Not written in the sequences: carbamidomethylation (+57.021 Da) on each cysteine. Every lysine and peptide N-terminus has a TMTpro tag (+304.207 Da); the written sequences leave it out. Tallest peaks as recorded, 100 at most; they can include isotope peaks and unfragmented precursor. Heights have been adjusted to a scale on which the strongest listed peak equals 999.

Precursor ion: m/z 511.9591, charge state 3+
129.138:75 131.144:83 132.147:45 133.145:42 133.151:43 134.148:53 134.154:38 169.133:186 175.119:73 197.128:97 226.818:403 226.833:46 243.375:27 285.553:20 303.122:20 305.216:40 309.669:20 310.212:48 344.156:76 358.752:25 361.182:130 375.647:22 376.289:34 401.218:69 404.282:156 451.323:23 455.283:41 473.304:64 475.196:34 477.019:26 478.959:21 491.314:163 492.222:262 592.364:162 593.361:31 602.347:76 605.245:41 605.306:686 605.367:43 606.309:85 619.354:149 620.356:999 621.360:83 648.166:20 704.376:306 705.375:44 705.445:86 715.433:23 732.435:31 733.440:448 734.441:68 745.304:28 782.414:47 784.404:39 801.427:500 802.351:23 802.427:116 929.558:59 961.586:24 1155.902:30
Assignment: VSELPVLMGER, probability 99%
Chemical formula: C61[13C]7H117N15[15N]2O20S | Explained intensity: 83% | Bonds covered: 9 of 10 | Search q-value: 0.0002 | Residues the ladder does not order: G9-E10
Peaks accounted for: b3 620.356, y5 605.306, y7 801.427, b4 733.440, y6 704.376, y4 492.222, internal PV-CO 169.133, b2 491.314, a3 592.364, b1 404.282, y3 361.182, y7+i 802.427, internal PV 197.128, a4 705.445, y5+i 606.309, tag reporter 131.144, b3+i 621.360, b3-H2O 602.347, y3-NH3 344.156, tag reporter 129.138, y1 175.119, y7^2 401.218, b4+i 734.441, b2-H2O 473.304, b6 929.558, tag reporter 134.148, internal LPV 310.212, tag reporter 132.147, y6+i 705.375, tag reporter 133.151, tag reporter 133.145, whole tag 305.216, y7-NH3 784.404, tag reporter 134.154, y4-NH3 475.196, a1 376.289, b4-H2O 715.433

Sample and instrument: Peptides were produced with trypsin as the protease. Spectrometer: Orbitrap Fusion Lumos.